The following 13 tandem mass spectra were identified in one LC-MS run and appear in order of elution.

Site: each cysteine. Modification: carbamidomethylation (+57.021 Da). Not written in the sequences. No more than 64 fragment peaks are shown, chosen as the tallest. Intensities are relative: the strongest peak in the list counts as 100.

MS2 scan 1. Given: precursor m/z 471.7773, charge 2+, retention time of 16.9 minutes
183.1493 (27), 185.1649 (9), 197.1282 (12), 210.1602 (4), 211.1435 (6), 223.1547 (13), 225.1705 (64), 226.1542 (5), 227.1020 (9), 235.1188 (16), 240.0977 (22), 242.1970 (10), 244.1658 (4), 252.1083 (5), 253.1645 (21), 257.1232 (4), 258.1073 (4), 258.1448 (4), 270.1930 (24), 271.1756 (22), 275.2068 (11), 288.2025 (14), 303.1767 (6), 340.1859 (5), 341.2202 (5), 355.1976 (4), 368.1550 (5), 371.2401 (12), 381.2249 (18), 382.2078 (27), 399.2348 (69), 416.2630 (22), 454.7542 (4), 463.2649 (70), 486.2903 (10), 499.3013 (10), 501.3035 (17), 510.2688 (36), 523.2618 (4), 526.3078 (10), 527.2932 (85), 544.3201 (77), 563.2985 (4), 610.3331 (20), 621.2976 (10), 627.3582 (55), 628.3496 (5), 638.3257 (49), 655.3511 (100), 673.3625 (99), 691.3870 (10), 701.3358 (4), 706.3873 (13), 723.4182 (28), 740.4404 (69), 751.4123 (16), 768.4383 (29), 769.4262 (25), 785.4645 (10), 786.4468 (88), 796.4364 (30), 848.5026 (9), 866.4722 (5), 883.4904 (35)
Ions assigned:
y2 +LR	288.2025
y3 +Q	416.2630
y4 +Q	544.3201
y5 +E	673.3625
y6 +I	786.4468
b2 +RI	270.1930
b3 +E	399.2348
b4 +Q	527.2932
b5 +Q	655.3511
b6 +L	768.4383
y2-NH3	271.1756
y4-H2O	526.3078
y6-NH3	769.4262
b2-NH3	253.1645
b3-H2O	381.2249
b3-NH3	382.2078
b4-NH3	510.2688
b5-NH3	638.3257
b6-NH3	751.4123
a2	242.1970
a3	371.2401
a4	499.3013
a5	627.3582
a6	740.4404
precursor-NH3^2	463.2649
int EQ-H2O	240.0977
int QQ	257.1232
int EQ	258.1073
Interpretation: RIEQQLR, probability 99%

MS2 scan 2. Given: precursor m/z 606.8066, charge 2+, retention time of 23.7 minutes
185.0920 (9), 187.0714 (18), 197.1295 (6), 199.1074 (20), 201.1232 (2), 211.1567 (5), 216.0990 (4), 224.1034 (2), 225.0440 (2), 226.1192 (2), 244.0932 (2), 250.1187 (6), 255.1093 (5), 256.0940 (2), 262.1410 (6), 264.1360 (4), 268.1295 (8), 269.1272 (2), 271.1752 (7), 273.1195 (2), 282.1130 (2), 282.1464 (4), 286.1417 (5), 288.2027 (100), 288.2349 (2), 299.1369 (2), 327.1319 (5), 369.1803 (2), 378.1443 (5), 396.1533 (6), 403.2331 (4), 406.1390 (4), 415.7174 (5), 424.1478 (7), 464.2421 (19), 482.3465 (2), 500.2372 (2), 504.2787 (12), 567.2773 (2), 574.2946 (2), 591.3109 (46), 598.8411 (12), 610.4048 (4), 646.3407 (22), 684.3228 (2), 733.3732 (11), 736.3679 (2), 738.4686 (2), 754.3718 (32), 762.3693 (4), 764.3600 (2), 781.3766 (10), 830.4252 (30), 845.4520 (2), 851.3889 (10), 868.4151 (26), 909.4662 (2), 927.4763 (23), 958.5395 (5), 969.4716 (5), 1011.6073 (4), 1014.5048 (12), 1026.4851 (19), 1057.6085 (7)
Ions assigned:
y2 +DK	262.1410
y6	646.3407
y7 +S	733.3732
y8 +P	830.4252
y8^2	415.7174
y9 +P	927.4763
y9^2	464.2421
y10 +S	1014.5048
b2 +TP	199.1074
b3 +S	286.1417
b6 +PPS	567.2773
y9-H2O	909.4662
b3-H2O	268.1295
int PSP-H2O	264.1360
int PSP	282.1464
int PSTVD	500.2372
Interpretation: TPSPPSPSTVDK, probability 99%
Probably co-isolated: GEGTNYSTDIR [z=2] - b2 187.0714, b3 244.0932, y2 288.2027, y3 403.2331, y4 504.2787, y5 591.3109, y6 754.3718, y7 868.4151, y9 1026.4851

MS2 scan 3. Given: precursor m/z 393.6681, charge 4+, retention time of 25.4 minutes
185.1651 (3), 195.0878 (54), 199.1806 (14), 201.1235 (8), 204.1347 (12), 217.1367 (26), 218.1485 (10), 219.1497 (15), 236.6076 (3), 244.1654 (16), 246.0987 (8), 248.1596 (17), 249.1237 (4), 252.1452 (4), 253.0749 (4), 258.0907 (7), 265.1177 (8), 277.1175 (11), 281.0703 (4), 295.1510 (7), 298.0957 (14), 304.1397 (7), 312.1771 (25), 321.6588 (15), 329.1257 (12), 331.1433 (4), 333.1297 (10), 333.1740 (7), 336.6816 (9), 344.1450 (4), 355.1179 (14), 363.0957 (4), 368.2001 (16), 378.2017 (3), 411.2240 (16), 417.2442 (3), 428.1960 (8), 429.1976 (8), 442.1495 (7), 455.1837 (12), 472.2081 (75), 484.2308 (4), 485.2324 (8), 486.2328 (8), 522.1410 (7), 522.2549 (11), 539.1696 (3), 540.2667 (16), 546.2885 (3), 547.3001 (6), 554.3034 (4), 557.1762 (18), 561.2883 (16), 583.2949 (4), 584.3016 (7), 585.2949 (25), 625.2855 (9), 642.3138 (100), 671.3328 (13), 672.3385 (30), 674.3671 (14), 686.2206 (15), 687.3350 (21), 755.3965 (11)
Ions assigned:
y2 +HR	312.1771
y3 +C	472.2081
y3^2	236.6076
y4 +L	585.2949
y5 +G	642.3138
y5^2	321.6588
y6 +I	755.3965
y6^2	378.2017
b2 +GH	195.0878
b3 +C	355.1179
b4 +S	442.1495
b5 +D	557.1762
b6 +E	686.2206
y2-NH3	295.1510
y3-NH3	455.1837
y5-NH3	625.2855
b5-H2O	539.1696
int HC	298.0957
int GLC	331.1433
int CSD	363.0957
Interpretation: GHCSDEMIGLCHR, probability 99%

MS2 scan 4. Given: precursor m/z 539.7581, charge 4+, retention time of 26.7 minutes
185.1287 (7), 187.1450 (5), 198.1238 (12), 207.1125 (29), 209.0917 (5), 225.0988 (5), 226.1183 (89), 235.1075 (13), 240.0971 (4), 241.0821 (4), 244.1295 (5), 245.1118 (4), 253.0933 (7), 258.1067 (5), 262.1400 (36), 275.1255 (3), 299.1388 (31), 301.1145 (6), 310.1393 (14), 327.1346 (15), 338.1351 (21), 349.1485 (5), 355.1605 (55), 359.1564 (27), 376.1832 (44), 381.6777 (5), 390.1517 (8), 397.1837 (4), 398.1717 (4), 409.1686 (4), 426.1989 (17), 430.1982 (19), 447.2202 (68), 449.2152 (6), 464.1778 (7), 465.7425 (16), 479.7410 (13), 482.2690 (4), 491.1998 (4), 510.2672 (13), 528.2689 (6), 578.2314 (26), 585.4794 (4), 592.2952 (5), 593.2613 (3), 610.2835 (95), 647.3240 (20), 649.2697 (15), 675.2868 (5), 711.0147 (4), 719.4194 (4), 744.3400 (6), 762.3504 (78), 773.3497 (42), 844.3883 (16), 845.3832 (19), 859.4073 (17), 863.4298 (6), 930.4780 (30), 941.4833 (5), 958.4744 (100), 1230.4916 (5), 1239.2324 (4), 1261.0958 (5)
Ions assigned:
y2 +DK	262.1400
y3 +N	376.1832
y4 +A	447.2202
y5 +Y	610.2835
y6 +Y	773.3497
y7 +A	844.3883
b2 +LA	185.1287
b5 +STH	510.2672
b6 +H	647.3240
b7 +D	762.3504
b7^2	381.6777
b8 +P	859.4073
b9 +V	958.4744
b9^2	479.7410
b10^2 +P	528.2689
b11^2 +Q	592.2952
y2-H2O	244.1295
y2-NH3	245.1118
y3-NH3	359.1564
y5-NH3	593.2613
b7-H2O	744.3400
a5	482.2690
a9	930.4780
int PQ-CO	198.1238
int AY-CO	207.1125
int HD-CO	225.0988
int PQ	226.1183
int AY	235.1075
int QE-H2O	240.0971
int HD	253.0933
int QE	258.1067
int HH	275.1255
int YY-CO	299.1388
int AND	301.1145
int YY	327.1346
int YAN	349.1485
int PQE	355.1605
int HHD	390.1517
int ASTH	397.1837
int AYY	398.1717
int PQEA	426.1989
int HDPV	449.2152
int YAND	464.1778
int THHD	491.1998
Interpretation: LASTHHDPVPQEAYYANDK, probability 99%

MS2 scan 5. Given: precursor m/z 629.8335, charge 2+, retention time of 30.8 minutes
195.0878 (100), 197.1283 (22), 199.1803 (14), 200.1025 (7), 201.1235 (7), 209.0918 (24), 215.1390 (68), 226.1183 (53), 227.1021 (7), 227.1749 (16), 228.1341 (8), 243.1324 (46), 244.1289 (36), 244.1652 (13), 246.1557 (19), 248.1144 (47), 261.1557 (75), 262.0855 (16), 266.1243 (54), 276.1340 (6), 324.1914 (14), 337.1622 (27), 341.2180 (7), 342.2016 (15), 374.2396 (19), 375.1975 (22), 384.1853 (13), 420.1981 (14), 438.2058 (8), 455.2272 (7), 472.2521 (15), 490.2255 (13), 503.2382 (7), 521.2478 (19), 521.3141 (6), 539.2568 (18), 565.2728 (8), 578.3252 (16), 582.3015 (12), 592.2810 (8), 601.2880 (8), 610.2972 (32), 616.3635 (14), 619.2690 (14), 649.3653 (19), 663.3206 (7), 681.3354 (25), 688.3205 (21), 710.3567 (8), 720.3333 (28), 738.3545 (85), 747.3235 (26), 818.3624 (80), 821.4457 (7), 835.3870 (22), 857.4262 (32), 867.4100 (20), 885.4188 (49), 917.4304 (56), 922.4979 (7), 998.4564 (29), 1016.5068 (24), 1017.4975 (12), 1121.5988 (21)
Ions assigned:
y2 +NK	261.1557
y3 +L	374.2396
y4 +F	521.3141
y5 +G	578.3252
y6 +A	649.3653
y8 +TA	821.4457
y9 +T	922.4979
y12 +GAA	1121.5988
b2 +HG	195.0878
b3 +A	266.1243
b4 +A	337.1622
b5 +T	438.2058
b6 +T	539.2568
b7 +A	610.2972
b8 +A	681.3354
b9 +G	738.3545
b10 +F	885.4188
y2-NH3	244.1289
b3-H2O	248.1144
b5-H2O	420.1981
b6-H2O	521.2478
b7-H2O	592.2810
b8-H2O	663.3206
b9-H2O	720.3333
b10-H2O	867.4100
a7	582.3015
a9	710.3567
a10	857.4262
int GAA	200.1025
int LN	228.1341
int AGF	276.1340
Interpretation: HGAATTAAGFLNK, probability 99%

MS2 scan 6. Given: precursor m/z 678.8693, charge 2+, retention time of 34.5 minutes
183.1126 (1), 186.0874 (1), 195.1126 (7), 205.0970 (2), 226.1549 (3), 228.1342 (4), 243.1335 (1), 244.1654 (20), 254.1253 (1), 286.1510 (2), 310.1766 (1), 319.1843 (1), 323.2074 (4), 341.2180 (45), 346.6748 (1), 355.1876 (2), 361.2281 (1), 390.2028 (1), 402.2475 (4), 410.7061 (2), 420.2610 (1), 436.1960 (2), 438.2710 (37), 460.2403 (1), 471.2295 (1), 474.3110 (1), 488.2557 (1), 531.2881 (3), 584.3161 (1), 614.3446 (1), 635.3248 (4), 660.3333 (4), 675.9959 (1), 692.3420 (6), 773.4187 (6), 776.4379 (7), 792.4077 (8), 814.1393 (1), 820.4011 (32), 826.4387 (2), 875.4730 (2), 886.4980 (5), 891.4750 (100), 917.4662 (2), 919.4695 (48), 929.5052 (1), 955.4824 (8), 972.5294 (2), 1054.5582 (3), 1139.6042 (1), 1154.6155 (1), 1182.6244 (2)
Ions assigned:
y3 +VQR	402.2475
y4 +E	531.2881
y5 +E	660.3333
y6 +L	773.4187
y7 +L	886.4980
y10^2 +ANR	614.3446
b4	471.2295
b5 +L	584.3161
b7 +LE	826.4387
b8 +E	955.4824
b9 +V	1054.5582
b10 +Q	1182.6244
y2-NH3	286.1510
y9-NH3	1139.6042
a10	1154.6155
Interpretation: EANRLLEEVQR, probability 90%

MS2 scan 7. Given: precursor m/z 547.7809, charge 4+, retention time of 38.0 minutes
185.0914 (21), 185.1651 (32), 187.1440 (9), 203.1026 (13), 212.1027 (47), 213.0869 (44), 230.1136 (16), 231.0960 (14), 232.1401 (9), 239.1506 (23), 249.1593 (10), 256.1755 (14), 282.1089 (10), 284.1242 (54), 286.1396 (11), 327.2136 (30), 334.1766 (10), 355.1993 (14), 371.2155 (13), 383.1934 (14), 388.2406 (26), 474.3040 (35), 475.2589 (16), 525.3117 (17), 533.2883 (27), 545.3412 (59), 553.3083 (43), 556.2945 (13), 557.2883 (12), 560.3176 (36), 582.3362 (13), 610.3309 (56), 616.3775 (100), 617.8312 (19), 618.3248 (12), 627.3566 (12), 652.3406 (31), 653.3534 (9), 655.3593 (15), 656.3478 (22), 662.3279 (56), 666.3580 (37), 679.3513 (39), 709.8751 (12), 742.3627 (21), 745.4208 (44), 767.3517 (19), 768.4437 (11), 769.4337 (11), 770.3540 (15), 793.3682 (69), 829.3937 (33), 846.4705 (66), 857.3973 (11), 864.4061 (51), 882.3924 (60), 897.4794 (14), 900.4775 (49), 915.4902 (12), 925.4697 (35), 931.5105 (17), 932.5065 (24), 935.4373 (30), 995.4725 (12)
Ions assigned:
y3 +GRR	388.2406
y8^2	475.2589
y10^2 +AV	560.3176
y11^2 +D	617.8312
y12^2 +P	666.3580
y13^2 +S	709.8751
b2 +VR	256.1755
b3 +A	327.2136
b5 +PE	553.3083
b6 +G	610.3309
b7 +C	770.3540
b8 +S	857.3973
y3-NH3	371.2155
y5-H2O	556.2945
y6-H2O	655.3593
y6-NH3	656.3478
y7-H2O	768.4437
y7-NH3	769.4337
y8-H2O	931.5105
y8-NH3	932.5065
b2-NH3	239.1506
a5	525.3117
a6	582.3362
a7	742.3627
a8	829.3937
int PEG	284.1242
int DAV	286.1396
int AVY	334.1766
int PDAV	383.1934
Interpretation: VRAPEGCSPDAVYIVADGRR, probability 99%

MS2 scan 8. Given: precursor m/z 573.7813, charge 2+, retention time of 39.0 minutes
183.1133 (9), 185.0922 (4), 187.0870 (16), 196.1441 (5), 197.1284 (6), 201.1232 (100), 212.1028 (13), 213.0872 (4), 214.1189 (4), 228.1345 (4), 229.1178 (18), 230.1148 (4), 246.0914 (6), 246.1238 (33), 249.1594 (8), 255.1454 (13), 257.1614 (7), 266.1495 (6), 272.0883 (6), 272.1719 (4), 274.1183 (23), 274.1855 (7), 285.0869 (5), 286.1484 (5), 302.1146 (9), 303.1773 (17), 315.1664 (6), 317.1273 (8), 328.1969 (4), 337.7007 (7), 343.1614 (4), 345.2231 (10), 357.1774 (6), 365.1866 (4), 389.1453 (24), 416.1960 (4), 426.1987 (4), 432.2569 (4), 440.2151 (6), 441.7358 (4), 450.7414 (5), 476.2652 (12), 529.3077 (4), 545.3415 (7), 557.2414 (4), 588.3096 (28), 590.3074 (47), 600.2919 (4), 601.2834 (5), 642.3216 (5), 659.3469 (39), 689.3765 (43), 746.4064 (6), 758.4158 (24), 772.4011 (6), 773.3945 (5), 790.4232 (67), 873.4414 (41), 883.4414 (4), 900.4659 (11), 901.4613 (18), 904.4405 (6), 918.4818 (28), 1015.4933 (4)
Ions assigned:
y2 +QR	303.1773
y5 +GVE	588.3096
y6 +A	659.3469
y7 +V	758.4158
y8 +D	873.4414
b2 +SW	274.1183
b3 +D	389.1453
y2-NH3	286.1484
y6-NH3	642.3216
a2	246.1238
int VAG	228.1345
int DVAG	343.1614
Interpretation: SWDVAGVEQR, probability 99%
Probably co-isolated: DLQTVNMAVR [z=2] - b2 229.1178, y2 274.1855, y3 345.2231, b3 357.1774, y4 476.2652, y5 590.3074, y6 689.3765, y7 790.4232, y8 918.4818

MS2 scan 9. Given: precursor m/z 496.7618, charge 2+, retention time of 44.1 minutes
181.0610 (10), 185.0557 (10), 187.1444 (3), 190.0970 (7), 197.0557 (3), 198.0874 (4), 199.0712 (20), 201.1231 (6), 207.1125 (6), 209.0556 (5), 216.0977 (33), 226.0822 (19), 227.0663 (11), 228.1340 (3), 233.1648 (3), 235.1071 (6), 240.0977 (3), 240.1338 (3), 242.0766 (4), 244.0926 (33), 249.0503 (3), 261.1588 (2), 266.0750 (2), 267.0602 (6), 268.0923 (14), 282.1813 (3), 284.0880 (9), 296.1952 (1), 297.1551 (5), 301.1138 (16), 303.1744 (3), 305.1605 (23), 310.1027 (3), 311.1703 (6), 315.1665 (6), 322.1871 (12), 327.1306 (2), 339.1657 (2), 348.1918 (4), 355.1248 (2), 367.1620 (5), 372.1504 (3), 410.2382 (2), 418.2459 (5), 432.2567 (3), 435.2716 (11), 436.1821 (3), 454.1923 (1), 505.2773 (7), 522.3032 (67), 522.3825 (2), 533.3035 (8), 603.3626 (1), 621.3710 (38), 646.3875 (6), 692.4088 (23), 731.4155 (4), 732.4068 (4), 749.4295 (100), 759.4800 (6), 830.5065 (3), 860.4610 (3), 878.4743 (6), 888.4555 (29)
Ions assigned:
y2 +FR	322.1871
y3 +L	435.2716
y4 +S	522.3032
y5 +V	621.3710
y6 +A	692.4088
y7 +G	749.4295
y8 +E	878.4743
b2 +NE	244.0926
b3 +G	301.1138
b4 +A	372.1504
y2-NH3	305.1605
y3-NH3	418.2459
y4-NH3	505.2773
y5-H2O	603.3626
y7-H2O	731.4155
y7-NH3	732.4068
y8-H2O	860.4610
b2-H2O	226.0822
b2-NH3	227.0663
b3-NH3	284.0880
b4-NH3	355.1248
b5-NH3	454.1923
a2	216.0977
int SL	201.1231
int GAV	228.1340
int LF-CO	233.1648
int LF	261.1588
int GAVS	315.1665
int SLF	348.1918
Interpretation: NEGAVSLFR, probability 99%

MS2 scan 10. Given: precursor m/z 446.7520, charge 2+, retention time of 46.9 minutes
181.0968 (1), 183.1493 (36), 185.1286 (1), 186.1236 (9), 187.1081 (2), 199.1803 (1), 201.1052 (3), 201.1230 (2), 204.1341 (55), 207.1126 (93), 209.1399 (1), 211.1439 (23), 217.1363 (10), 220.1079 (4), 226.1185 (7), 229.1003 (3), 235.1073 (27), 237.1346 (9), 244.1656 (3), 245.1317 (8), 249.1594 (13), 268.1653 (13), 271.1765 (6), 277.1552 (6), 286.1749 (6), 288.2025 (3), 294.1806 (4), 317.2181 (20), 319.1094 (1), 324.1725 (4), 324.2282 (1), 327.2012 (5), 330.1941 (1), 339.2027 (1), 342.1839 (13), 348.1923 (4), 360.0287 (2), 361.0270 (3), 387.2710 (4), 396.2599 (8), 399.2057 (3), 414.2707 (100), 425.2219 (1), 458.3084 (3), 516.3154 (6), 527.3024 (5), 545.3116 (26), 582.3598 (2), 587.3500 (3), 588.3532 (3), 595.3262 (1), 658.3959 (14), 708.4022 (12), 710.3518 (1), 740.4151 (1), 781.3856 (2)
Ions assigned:
y2 +GK	204.1341
y3 +L	317.2181
y4 +P	414.2707
y5 +M	545.3116
y6 +L	658.3959
b2 +AY	235.1073
b3 +L	348.1923
y2-H2O	186.1236
y2-NH3	187.1081
y4-H2O	396.2599
a2	207.1126
int PL-CO	183.1493
int MP-CO	201.1052
int PL	211.1439
int LM-CO	217.1363
int MP	229.1003
int LM	245.1317
int YL-CO	249.1594
int PLG	268.1653
int YL	277.1552
int LMP	342.1839
int MPLG	399.2057
Interpretation: AYLMPLGK, probability 99%

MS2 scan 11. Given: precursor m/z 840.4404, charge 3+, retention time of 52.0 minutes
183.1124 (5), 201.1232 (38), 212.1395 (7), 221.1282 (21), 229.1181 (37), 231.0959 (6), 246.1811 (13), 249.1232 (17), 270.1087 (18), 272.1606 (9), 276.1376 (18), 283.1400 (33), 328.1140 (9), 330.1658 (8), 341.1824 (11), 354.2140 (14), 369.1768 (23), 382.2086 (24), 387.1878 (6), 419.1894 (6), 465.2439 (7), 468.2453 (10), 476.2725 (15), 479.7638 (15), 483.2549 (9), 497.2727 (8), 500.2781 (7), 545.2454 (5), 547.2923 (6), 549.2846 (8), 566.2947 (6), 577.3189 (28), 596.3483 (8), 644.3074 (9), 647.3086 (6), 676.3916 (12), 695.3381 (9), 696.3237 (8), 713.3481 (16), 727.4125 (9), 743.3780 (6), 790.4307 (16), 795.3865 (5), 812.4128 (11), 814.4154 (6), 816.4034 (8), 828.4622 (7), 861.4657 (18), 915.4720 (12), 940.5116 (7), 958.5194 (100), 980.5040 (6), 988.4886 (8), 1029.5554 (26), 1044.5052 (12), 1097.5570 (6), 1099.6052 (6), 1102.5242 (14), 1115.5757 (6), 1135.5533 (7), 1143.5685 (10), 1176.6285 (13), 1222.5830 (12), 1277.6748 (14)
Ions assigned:
y2 +VK	246.1811
y4 +TE	476.2725
y5 +T	577.3189
y6 +V	676.3916
y7 +N	790.4307
y8 +A	861.4657
y9 +P	958.5194
y9^2	479.7638
y10 +A	1029.5554
y11 +F	1176.6285
y12 +T	1277.6748
b2 +VE	229.1181
b3 +T	330.1658
b4 +G	387.1878
b5 +I	500.2781
b6 +M[Oxidation]	647.3086
b9^2 +KPG	465.2439
b10 +D	1044.5052
b11 +V	1143.5685
y9-H2O	940.5116
b4-H2O	369.1768
b10-CH4SO	980.5040
a2	201.1232
a11	1115.5757
int TF-CO	221.1282
int ET	231.0959
int TF	249.1232
int PGD	270.1087
int TGI	272.1606
int M[Oxidation]K	276.1376
int PAN	283.1400
int PANV	382.2086
int PGDVV	468.2453
int PANVT	483.2549
Interpretation: VETGIM[Oxidation]KPGDVVTFAPANVTTEVK, probability 99%

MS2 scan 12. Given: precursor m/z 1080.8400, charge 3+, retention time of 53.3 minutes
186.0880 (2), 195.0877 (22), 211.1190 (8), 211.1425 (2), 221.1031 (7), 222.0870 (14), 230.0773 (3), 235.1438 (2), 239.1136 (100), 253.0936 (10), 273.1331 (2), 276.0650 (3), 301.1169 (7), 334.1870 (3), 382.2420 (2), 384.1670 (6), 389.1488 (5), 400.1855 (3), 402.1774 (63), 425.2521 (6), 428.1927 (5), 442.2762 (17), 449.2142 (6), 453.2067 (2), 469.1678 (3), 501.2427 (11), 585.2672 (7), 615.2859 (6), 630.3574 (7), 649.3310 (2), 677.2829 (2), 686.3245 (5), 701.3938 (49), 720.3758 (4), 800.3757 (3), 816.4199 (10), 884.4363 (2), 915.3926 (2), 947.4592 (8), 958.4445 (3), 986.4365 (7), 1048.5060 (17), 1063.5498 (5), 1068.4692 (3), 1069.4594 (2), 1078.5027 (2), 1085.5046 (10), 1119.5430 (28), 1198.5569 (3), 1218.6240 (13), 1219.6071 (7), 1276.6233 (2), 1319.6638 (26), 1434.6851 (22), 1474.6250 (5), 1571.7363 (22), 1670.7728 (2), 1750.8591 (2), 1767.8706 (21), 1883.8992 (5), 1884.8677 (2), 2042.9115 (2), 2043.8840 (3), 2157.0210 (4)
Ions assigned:
y4	442.2762
y6 +ST	630.3574
y7 +A	701.3938
y8 +D	816.4199
y9 +M	947.4592
y10 +T	1048.5060
y11 +A	1119.5430
y12 +V	1218.6240
y13 +T	1319.6638
y14 +D	1434.6851
y15 +H	1571.7363
y17 +PV	1767.8706
y17^2	884.4363
y19 +CD	2042.9115
y20^2 +L	1078.5027
b2 +TH	239.1136
b3 +Y	402.1774
b4 +V	501.2427
b5 +N	615.2859
b6 +A	686.3245
b7 +N	800.3757
b8 +D	915.3926
b9 +A	986.4365
b10 +V	1085.5046
y4-NH3	425.2521
y17-NH3	1750.8591
b2-H2O	221.1031
b3-H2O	384.1670
b10-NH3	1068.4692
a2	211.1190
int NA	186.0880
int PI	211.1425
int ND	230.0773
int HD	253.0936
int CD	276.0650
int PVH	334.1870
int LCD	389.1488
int DPVH	449.2142
int VHDT	453.2067
int PVHDTV	649.3310
Interpretation: THYVNANDAVLCDPVHDTVATMDASTPIGR, probability 99%

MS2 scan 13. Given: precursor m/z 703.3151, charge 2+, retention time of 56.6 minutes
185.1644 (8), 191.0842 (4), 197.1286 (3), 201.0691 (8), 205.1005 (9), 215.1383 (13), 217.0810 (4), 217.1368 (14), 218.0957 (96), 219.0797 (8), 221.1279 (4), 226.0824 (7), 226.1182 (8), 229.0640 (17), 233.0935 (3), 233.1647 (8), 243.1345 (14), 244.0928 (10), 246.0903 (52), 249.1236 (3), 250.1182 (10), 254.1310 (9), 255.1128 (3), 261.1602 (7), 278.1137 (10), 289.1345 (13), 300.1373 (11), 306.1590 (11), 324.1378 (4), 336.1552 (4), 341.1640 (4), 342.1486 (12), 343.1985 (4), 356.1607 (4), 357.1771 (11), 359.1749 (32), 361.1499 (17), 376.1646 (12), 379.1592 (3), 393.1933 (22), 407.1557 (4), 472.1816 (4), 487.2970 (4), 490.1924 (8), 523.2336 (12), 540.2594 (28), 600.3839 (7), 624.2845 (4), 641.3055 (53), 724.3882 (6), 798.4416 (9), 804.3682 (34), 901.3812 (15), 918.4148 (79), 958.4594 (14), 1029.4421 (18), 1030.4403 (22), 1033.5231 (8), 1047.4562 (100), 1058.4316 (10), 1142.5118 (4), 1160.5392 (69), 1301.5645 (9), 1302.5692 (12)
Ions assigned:
y2 +MR	306.1590
y3 +S	393.1933
y4 +F	540.2594
y5 +T	641.3055
y6 +Y	804.3682
y7 +N	918.4148
y8 +E	1047.4562
y9 +L	1160.5392
b2 +NM	246.0903
b3 +L	359.1749
y2-NH3	289.1345
y3-NH3	376.1646
y4-NH3	523.2336
y5-NH3	624.2845
y7-NH3	901.3812
y8-H2O	1029.4421
b2-NH3	229.0640
b3-H2O	341.1640
b3-NH3	342.1486
a2	218.0957
int SM-CO	191.0842
int SM-H2O	201.0691
int LE-CO	215.1383
int SM	219.0797
int TF-CO	221.1279
int EN-H2O	226.0824
int LE	243.1345
int EN	244.0928
int TF	249.1236
int NY-CO	250.1182
int NY	278.1137
int TFS	336.1552
int LEN	357.1771
int NYT-H2O	361.1499
int NYT	379.1592
int ENY	407.1557
y8-H2O iso1	1030.4403
Interpretation: NMLENYTFSMR, probability 99%

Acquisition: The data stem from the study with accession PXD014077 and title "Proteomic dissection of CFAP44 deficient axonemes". The origin of the sample is Leishmania mexicana MHOM/GT/2001/U1103. Experimental condition: strain: MHOM/GT/2001/U1103 Cas9 T7; material: flagellar skeletons (axonemes) of promastigotes; genotype: parental (Cas9 T7); extract: detergent- and salt-insoluble flagellar skeleton fraction. Proteins were proteolysed with trypsin. Recorded with HCD fragmentation (instrument: Q Exactive).